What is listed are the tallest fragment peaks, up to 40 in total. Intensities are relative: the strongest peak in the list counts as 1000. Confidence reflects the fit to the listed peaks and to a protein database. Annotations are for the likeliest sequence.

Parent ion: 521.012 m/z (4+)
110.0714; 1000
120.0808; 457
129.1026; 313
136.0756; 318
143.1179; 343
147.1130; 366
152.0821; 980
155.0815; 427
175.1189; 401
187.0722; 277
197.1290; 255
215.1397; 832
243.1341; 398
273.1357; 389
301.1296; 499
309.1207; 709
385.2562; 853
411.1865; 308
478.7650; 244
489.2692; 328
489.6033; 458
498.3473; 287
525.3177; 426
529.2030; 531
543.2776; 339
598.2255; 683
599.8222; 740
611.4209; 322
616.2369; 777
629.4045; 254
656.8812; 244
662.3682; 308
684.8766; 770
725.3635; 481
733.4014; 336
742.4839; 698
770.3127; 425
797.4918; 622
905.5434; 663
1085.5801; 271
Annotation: 147.1130 [y1 +K]; 525.3177 [y4 +HQL]; 662.3682 [y5 +H]; 478.7650 [y7 2+ +FF]; 543.2776 [y8 2+ +E]; 599.8222 [y9 2+ +L]; 684.8766 [y11 2+ +GI]; 733.4014 [y12 2+ +P]; 489.2692 [y12 3+]; 309.1207 [b2 +[Acetyl]-HE]; 529.2030 [b4 +YG]; 616.2369 [b5 +S]; 770.3127 [b7 +PG]; 129.1026 [y1-H2O]; 598.2255 [b5-H2O]; 152.0821 [a1]; 155.0815 [int(PG)]; 215.1397 [int(LE-CO)]; 243.1341 [int(LE)]; 110.0714 [imm. H]; 120.0808 [imm. F]; 136.0756 [imm. Y]; 489.6033 [y12 3+ 13C]
Peptide: [Acetyl]-HEYGSPGILEFFHHQLK (almost certain)
Modifications: acetylation on the N-terminus
Formula: C98H137N25O26
Cleavages seen: 11 of 16
Measured neutral mass: 2080.019 Da
Stretches of unproven order: H1-E2, Y3-G4, H14-L16

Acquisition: The biological material was derived from Homo sapiens. The digesting enzyme was trypsin. Fragmentation type: HCD.